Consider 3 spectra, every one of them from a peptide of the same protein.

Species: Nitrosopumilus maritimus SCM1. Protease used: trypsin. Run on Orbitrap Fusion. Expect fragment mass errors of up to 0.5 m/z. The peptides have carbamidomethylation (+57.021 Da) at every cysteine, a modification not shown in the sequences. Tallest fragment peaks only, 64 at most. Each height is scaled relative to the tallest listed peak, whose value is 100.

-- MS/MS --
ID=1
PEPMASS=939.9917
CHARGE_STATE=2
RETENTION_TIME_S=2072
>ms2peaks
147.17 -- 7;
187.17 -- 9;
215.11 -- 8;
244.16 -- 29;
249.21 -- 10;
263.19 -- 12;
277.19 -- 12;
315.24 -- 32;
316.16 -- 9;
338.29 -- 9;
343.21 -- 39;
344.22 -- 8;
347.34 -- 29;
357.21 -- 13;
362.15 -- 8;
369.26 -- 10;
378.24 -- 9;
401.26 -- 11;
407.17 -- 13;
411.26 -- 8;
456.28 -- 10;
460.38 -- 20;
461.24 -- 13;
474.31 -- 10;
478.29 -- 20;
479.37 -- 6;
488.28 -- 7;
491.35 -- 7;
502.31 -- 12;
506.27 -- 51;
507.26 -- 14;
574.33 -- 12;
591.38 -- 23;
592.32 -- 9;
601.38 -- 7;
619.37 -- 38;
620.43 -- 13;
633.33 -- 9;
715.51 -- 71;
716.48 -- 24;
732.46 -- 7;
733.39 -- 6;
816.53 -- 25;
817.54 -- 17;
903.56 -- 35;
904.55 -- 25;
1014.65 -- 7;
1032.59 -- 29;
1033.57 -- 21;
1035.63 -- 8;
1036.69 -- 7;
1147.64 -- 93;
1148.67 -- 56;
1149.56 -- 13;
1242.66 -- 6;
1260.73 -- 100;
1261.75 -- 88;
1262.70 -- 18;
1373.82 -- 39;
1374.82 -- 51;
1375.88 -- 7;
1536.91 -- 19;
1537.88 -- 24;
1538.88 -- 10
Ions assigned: 147.17 -> y1 +K, 347.34 -> y3 +SL, 460.38 -> y4 +I, 715.51 -> y7 +PSA, 816.53 -> y8 +T, 903.56 -> y9 +S, 1032.59 -> y10 +E, 1147.64 -> y11 +D, 574.33 -> y11(2+), 1260.73 -> y12 +I, 1373.82 -> y13 +I, 1536.91 -> y14 +Y, 244.16 -> b3 +GAD, 343.21 -> b4 +V, 506.27 -> b5 +Y, 619.37 -> b6 +I, 732.46 -> b7 +I, 1014.65 -> y10-18, 1242.66 -> y12-18, 488.28 -> b5-18, 315.24 -> a4, 478.29 -> a5, 591.38 -> a6, 507.26 -> b5 M+1, 620.43 -> b6 M+1, 716.48 -> y7 M+1, 904.55 -> y9 M+1, 1033.57 -> y10 M+1, 1148.67 -> y11 M+1
Peptide call: GADVYIIDESTPSAISLK
Estimated confidence: high, 99%
Other candidates: none

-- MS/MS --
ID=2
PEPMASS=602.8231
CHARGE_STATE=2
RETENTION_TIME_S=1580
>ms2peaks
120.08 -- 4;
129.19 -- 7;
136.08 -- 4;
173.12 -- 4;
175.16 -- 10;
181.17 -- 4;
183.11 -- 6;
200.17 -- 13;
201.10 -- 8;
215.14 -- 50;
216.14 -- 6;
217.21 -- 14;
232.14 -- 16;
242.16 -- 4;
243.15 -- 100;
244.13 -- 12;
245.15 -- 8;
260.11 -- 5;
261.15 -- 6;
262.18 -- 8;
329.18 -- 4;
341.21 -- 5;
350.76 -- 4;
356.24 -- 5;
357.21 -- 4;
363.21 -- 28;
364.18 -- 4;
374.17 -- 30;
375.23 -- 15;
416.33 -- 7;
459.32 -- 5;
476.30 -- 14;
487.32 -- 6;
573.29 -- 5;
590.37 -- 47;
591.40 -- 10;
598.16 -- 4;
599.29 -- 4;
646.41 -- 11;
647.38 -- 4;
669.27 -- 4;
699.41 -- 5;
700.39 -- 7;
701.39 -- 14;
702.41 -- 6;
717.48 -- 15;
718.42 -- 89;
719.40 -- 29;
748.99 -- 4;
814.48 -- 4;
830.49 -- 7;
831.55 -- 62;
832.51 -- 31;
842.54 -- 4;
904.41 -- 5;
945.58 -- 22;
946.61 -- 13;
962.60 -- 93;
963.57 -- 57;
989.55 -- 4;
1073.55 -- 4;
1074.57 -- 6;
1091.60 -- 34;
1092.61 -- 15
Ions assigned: 175.16 -> y1 +R, 262.18 -> y2 +S, 363.21 -> y3 +T, 476.30 -> y4 +L, 590.37 -> y5 +N, 718.42 -> y6 +Q, 831.55 -> y7 +L, 416.33 -> y7(2+), 962.60 -> y8 +M, 1091.60 -> y9 +E, 243.15 -> b2 +IE, 374.17 -> b3 +M, 487.32 -> b4 +L, 842.54 -> b7 +QNL, 573.29 -> y5-17, 700.39 -> y6-18, 945.58 -> y8-17, 1073.55 -> y9-18, 1074.57 -> y9-17, 356.24 -> b3-18, 215.14 -> a2, 701.39 -> y6-17 or a6, 364.18 -> y3 M+1, 591.40 -> y5 M+1, 719.40 -> y6 M+1, 832.51 -> y7 M+1, 946.61 -> y8-17 M+1, 963.57 -> y8 M+1, 1092.61 -> y9 M+1
Peptide call: IEMLQNLTSR
Estimated confidence: high, 99%
Other candidates: none

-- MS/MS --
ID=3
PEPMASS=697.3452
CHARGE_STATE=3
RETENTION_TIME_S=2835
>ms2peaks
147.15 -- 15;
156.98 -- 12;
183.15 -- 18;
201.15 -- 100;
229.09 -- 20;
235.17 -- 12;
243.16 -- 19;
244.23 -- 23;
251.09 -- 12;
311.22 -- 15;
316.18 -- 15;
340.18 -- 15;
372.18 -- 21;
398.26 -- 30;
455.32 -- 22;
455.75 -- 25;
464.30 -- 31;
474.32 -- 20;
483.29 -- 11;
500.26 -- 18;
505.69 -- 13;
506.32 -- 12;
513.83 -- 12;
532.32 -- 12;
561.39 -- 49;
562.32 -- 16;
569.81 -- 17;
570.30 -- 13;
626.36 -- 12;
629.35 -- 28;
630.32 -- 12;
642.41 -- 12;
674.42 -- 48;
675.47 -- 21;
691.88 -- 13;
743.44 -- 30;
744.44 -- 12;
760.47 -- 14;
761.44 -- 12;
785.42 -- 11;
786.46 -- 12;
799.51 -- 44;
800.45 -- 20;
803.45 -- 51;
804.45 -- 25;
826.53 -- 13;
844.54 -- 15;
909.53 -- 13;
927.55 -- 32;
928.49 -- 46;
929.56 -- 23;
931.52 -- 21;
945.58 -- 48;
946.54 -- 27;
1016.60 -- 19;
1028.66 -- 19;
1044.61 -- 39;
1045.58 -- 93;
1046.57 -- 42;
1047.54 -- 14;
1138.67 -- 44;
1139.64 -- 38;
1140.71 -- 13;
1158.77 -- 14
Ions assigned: 147.15 -> y1 +K, 244.23 -> y2 +P, 372.18 -> y3 +Q, 500.26 -> y4 +Q, 629.35 -> y5 +E, 799.51 -> y7 +GI, 928.49 -> y8 +E, 1138.67 -> y10 +PL, 569.81 -> y10(2+), 931.52 -> y15(2+), 229.09 -> b2 +DI, 316.18 -> b3 +S, 626.36 -> b5 +YF, 483.29 -> y4-17, 201.15 -> a2, 630.32 -> y5 M+1, 800.45 -> y7 M+1, 929.56 -> y8 M+1, 1139.64 -> y10 M+1
Peptide call: DISYFYYPLEGIEQQPK
Estimated confidence: high, 99%
Other candidates: none

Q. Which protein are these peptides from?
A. UDP-glucose/GDP-mannose dehydrogenase (Nmar_0094, A9A133).

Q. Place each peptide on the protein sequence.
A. GADVYIIDESTPSAISLK (26-43), DISYFYYPLEGIEQQPK (141-157), IEMLQNLTSR (310-319).

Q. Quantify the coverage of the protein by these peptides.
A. 12% (45 of 379 residues).